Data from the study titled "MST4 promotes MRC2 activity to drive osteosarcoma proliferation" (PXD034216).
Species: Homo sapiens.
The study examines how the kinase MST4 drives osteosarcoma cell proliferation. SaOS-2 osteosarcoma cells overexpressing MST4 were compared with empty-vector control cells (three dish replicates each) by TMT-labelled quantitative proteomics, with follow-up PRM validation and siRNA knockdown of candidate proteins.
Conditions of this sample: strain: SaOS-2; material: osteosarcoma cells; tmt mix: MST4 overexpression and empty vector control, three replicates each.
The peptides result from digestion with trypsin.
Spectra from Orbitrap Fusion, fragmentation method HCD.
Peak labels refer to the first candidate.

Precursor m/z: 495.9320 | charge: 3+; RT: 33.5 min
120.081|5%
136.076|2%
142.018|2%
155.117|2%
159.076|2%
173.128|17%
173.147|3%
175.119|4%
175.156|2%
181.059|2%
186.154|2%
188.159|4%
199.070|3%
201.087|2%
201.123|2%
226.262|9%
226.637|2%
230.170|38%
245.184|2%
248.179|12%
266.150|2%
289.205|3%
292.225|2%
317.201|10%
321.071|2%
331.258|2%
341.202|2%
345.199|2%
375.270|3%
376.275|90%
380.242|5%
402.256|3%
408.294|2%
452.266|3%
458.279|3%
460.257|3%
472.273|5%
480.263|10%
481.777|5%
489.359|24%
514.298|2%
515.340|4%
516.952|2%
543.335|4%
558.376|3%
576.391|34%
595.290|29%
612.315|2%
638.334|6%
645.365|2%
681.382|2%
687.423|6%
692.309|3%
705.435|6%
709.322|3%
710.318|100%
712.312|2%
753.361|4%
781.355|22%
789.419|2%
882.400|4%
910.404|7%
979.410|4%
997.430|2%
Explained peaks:
y(1) +K(tmt): 376.275
y(2) +L: 489.359
y(2)^2: 245.184
y(3) +S: 576.391
y(4) +E: 705.435
b(1) +(tmt)-S: 317.201
b(2) +Y: 480.263
b(3) +D: 595.290
b(4) +D: 710.318
b(5) +A: 781.355
b(6) +E: 910.404
b(7) +S: 997.430
y(3)-H2O: 558.376
y(4)-H2O: 687.423
b(4)-H2O: 692.309
b(7)-H2O: 979.410
a(1): 289.205
a(2): 452.266
a(5): 753.361
a(6): 882.400
int. SL-CO: 173.128
int. AE: 201.087
int. SL: 201.123
imm. Y: 136.076
whole tag: 230.170
Matches:
  (tmt)-SYDDAESLK(tmt) - 99%
Mods: a TMT 6/10/11-plex tag on the N-terminus and a TMT 6/10/11-plex tag on K9
Elemental formula: C59[13C]8H106N12[15N]2O23
Monoisotopic mass: 1484.7764 Da
Precursor error: -1.5 ppm
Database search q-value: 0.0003
Protein match: DNA topoisomerase 2-beta (TOP2B, Q02880)
Taxon: Homo sapiens
Neutral mass: 1484.774 Da